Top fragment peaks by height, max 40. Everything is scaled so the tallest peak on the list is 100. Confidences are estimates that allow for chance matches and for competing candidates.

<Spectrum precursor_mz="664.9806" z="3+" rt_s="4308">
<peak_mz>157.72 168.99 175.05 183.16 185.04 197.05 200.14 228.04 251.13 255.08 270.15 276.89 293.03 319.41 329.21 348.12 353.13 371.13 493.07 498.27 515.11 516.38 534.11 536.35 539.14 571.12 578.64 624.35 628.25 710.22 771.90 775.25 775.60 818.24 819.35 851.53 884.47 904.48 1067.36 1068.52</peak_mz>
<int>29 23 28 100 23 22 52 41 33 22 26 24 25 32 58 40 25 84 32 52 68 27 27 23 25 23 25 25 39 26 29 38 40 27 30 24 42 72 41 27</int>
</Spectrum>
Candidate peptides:
1. QVPGTDPAC[+57.0215]YEFLWGPR (very high)
Mods: carbamidomethylation on C9 | Mass error: -0.0 ppm | Bond coverage: 8 of 16 | From protein: Melanoma-associated antigen 11 (MAGEA11, P43364) | Protein's organism: Homo sapiens | Observed mass: 1991.920 Da | Residues the ladder does not order: Q1-V2, P3-C9, G15-P16
Marked peaks: 175.05 (y1); 200.14 (a2); 228.04 (b2); 255.08 (y2-NH3); 329.21 (y3); 515.11 (y4); 534.11 (y8++); 536.35 (b10-H2O++); 628.25 (y5); 775.60 (y6); 904.48 (y7); 1067.36 (y8); 1068.52 (y8 iso1)

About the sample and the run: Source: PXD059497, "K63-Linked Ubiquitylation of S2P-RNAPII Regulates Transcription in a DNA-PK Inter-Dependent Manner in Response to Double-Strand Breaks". The biological material was derived from Homo sapiens. Sample conditions: strain: U2OS; material: cell lysate immunoprecipitate; treatment: neocarzinostatin; time: 2 h; antibody: control IgG; extract: immunoprecipitation, on-bead digestion. Cleavage enzyme: trypsin. MS instrument: Orbitrap Fusion Lumos | fragmentation: HCD. Fragment masses are of low resolution, good to about 0.5 m/z.